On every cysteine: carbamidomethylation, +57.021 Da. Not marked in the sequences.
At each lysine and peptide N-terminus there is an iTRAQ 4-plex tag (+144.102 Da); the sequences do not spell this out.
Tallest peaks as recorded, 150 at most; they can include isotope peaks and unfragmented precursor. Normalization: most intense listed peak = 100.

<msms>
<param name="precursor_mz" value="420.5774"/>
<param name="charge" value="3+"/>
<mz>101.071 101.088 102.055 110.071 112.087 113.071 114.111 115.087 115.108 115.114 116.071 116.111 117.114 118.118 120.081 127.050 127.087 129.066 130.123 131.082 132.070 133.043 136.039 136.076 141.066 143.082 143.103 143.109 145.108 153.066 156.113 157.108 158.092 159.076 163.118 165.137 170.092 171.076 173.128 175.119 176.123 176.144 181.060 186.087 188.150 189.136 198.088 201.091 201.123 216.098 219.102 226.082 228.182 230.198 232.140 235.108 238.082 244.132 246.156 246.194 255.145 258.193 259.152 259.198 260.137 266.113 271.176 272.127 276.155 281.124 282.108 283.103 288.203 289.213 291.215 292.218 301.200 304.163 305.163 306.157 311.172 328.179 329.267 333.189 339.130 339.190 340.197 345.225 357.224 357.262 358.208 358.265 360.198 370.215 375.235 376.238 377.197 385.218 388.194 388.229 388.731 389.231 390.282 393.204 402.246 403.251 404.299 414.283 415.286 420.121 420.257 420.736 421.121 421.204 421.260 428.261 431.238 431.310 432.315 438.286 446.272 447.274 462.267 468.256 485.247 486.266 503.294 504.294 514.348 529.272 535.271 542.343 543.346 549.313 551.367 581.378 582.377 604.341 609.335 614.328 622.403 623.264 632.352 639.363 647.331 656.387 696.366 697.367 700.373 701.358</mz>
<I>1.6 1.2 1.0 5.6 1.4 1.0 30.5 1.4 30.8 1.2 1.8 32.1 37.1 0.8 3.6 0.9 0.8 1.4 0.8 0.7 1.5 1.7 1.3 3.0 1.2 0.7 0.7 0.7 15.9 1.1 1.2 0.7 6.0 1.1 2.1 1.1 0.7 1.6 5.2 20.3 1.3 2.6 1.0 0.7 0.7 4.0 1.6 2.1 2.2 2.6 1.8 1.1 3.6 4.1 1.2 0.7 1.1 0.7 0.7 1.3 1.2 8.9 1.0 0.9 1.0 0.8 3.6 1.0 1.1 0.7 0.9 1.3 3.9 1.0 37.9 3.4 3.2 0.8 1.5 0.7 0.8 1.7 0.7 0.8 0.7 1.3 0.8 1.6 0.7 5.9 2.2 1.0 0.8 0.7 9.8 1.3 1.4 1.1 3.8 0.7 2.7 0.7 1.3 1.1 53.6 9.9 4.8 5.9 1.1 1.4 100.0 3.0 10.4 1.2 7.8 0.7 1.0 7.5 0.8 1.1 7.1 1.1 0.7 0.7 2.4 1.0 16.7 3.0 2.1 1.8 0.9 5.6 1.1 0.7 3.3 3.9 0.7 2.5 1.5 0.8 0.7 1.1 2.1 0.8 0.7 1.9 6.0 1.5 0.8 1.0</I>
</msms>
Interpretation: IVGQNTGASLR
Match probability: 99%
Alternatives: none close
Molecular formula: C50[13C]3H94N17[15N]O17
Calculated monoisotopic mass: 1258.7115 Da
Mass error: -0.9 ppm
Explained intensity: 42%
Cleavages seen: 10 of 10
Protein: Threonine synthase-like 1 (Thnsl1, Q8BH55)
Residues: 173-183
Taxon: Mus musculus
Fragment assignments:
101.071: imm(Q)
112.087: imm(R-NH3)
114.111: reporter ion
115.108: reporter ion
115.114: reporter ion
116.111: reporter ion
117.114: reporter ion
118.118: reporter ion isotope
145.108: intact tag
157.108: y1-H2O
158.092: y1-NH3
175.119: y1
176.123: y1 isotope
198.088: int GAS-H2O
216.098: int GAS
230.198: a1
258.193: b1
259.198: b1 isotope
271.176: y2-NH3
288.203: y2
329.267: a2
357.224: y3-H2O
357.262: b2
358.208: y3-NH3
358.265: b2 isotope
375.235: y3
376.238: y3 isotope
414.283: b3
415.286: b3 isotope
428.261: y4-H2O
446.272: y4
447.274: y4 isotope
486.266: y5-NH3
503.294: y5
504.294: y5 isotope
514.348: a4
542.343: b4
543.346: b4 isotope
604.341: y6
639.363: b5-NH3
656.387: b5
700.373: y7-H2O
701.358: y7-NH3

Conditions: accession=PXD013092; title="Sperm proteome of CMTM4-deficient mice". Sampled organism(s): Mus musculus. Experimental condition: material: sperm; itraq mix: Cmtm4 knockout and wild type. Proteolysis was carried out with trypsin. For these measurements the instrument was Q Exactive.